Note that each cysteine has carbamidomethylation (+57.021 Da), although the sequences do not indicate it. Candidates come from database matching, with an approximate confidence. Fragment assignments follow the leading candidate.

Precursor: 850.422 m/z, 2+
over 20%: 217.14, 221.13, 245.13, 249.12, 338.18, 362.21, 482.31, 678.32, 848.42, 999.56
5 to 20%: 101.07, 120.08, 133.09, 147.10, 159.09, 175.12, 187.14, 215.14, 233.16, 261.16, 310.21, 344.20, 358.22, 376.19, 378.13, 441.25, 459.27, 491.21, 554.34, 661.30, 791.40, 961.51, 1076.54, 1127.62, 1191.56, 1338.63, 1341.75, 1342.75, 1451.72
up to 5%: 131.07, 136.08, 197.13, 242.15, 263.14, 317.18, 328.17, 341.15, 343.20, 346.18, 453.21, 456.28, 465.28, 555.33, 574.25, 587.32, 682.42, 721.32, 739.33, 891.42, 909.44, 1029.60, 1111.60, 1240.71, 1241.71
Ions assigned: [(175.12, "y1"), (338.18, "y2"), (453.21, "y3"), (678.32, "y5"), (791.40, "y6"), (848.42, "y7"), (961.51, "y8"), (1076.54, "y9"), (1191.56, "y10"), (1338.63, "y11"), (1451.72, "y12"), (249.12, "b2"), (362.21, "b3"), (739.33, "b6"), (909.44, "b8"), (661.30, "y5-NH3"), (344.20, "b3-H2O"), (721.32, "b6-H2O"), (891.42, "b8-H2O"), (221.13, "a2"), (233.16, "internal-FL-CO"), (261.16, "internal-FL"), (341.15, "internal-PQD"), (376.19, "internal-LFD"), (378.13, "internal-FDD"), (491.21, "internal-LFDD"), (101.07, "imm Q"), (120.08, "imm F"), (136.08, "imm Y")]
Shortlist:
1) TFLFDDIGIPQDYR 0.99
Mods: none; Theoretical neutral mass: 1698.8253 Da; Explained intensity: 67%; Backbone bonds with an ion: 11 of 13; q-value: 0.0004; Cleavage: one end was not made by the enzyme; Order not fixed by the main ion series: T1-F2, P10-Q11

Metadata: Species sampled: Arabidopsis thaliana. Recorded for this sample: material: anthers; time: flower stage 12-15; genotype: QQS overexpression (35S:QQS-GFP); extract: anti-GFP immunoprecipitation. Peptides were produced with trypsin as the protease. Peptides were fragmented with HCD and the spectra were recorded on LTQ.